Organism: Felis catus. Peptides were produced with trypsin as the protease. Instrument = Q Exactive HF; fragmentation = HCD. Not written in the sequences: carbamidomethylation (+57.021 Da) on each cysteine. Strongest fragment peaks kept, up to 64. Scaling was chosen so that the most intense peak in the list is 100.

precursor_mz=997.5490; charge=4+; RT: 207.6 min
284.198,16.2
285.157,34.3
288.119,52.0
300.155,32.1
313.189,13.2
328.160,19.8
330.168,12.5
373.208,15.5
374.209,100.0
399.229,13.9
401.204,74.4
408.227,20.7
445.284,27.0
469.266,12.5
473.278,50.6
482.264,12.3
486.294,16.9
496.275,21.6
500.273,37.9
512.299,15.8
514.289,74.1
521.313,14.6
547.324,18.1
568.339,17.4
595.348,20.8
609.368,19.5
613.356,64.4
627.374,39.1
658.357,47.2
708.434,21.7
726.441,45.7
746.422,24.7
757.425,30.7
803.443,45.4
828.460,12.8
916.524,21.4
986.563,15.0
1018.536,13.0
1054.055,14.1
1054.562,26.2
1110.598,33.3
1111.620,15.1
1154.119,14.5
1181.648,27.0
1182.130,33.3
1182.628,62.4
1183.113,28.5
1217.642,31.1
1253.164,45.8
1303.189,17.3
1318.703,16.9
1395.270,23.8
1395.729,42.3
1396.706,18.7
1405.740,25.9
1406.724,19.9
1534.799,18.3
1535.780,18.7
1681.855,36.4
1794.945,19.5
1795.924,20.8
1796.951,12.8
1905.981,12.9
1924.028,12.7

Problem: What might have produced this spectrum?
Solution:
- ILTDALVPYLVGQVAAGAQALQLFESHAGHLGPQLFNK - 0.99

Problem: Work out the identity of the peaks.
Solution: 408.227 is y3, 521.313 is y4, 746.422 is y6, 803.443 is y7, 916.524 is y8, 1110.598 is y10, 1181.648 is y11, 1318.703 is y12, 1405.740 is y13, 1534.799 is y14, 1681.855 is y15, 1794.945 is y16, 1018.536 is y18²⁺, 1054.055 is y19²⁺, 1182.130 is y22²⁺, 1217.642 is y23²⁺, 1253.164 is y24²⁺, 514.289 is b5, 627.374 is b6, 726.441 is b7, 986.563 is b9, 1905.981 is y17-NH3, 496.275 is b5-H2O, 609.368 is b6-H2O, 708.434 is b7-H2O, 1395.270 is b27-NH3²⁺, 486.294 is a5, 284.198 is int ALV, 285.157 is int VGQ, 288.119 is int TDA, 300.155 is int DAL, 313.189 is int QAL, 328.160 is int AGAQ, 330.168 is int LTD, 374.209 is int PYL, 399.229 is int DALV, 401.204 is int LTDA, 473.278 is int LVPY, 658.357 is int PYLVGQ, 1054.562 is y19²⁺ M+1, 1182.628 is y22²⁺ M+1

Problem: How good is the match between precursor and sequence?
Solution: Theoretical m/z = 997.5427, thus error = +6.3 ppm.

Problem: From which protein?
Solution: Uroporphyrinogen decarboxylase (UROD, A0ABI7ZV93), residues 194 to 231.

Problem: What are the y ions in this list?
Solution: y3, y4, y6, y7, y8, y10, y11, y12, y13, y14, y15, y16, y18, y19, y22, y23 and y24.

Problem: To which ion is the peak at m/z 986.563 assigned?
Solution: At m/z 986.563 the ion is b9, which denotes the first 9 residues (ILTDALVPY), charge 1+.